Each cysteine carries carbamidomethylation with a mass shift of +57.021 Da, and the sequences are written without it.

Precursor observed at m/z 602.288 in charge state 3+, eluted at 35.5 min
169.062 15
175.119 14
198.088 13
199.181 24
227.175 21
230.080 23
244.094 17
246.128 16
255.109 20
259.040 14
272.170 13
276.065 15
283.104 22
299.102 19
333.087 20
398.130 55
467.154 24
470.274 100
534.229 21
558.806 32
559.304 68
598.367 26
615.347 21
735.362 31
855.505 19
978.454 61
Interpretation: EGGGDCISSSSGIKPTPR
Confidence in the match: 90%
Formula: C72H121N23O29S
Theoretical neutral mass: 1803.8421 Da
Bond coverage: 8 of 17
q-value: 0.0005
Protein match: NUP160 middle TPR domain-containing protein (THAPSDRAFT_24655, B8CBD2)
Protein positions: 358-375
Measured neutral mass: 1803.842 Da
Order not shown by the fragments: E1-G3, G4-C6, S11-I13, P15-T16
Peak annotations: y1 +R (175.119) | y2 +P (272.170) | y4 +PT (470.274) | y5 +K (598.367) | y8 +SGI (855.505) | y11++ +SSS (558.806) | y12++ +I (615.347) | b3 +EGG (244.094) | b2-H2O (169.062) | b4-H2O (283.104) | b5-H2O (398.130) | int. GGD (230.080) | int. DC (276.065) | int. GDC (333.087)

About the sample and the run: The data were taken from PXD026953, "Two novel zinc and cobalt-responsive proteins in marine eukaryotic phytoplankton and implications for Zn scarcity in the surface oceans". Conditions of this sample: organism: Thalassiosira pseudonana; strain: CCMP1335; material: whole cells; treatment: cobalt added (no zinc); time: log phase; medium: EDTA-buffered trace metal seawater medium. The proteins underwent trypsin digestion. Instrument for these spectra: Q Exactive.